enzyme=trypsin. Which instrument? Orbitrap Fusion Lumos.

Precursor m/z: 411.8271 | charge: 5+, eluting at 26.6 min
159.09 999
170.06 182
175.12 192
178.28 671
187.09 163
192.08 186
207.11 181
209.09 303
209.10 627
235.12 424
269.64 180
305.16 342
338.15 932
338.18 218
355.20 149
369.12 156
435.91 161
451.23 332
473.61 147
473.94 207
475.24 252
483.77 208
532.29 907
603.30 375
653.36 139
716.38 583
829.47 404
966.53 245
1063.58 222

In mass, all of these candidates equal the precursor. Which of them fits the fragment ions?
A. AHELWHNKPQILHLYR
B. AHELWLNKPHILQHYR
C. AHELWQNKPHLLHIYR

Option B: AHELWLNKPHILQHYR.

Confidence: 99%
What each peak is: 159.09 (Imm-W); 175.12 (y1); 209.10 (b2); 235.12 (PH internal); 338.15 (b3); 338.18 (y2); 355.20 (y8 3+); 435.91 (y10 3+); 451.23 (b4); 473.61 (y11 3+); 473.94 (y11 3+ 13C); 475.24 (y3); 483.77 (y7 2+); 532.29 (y8 2+); 603.30 (y4); 653.36 (y10 2+); 716.38 (y5); 829.47 (y6); 966.53 (y7); 1063.58 (y8)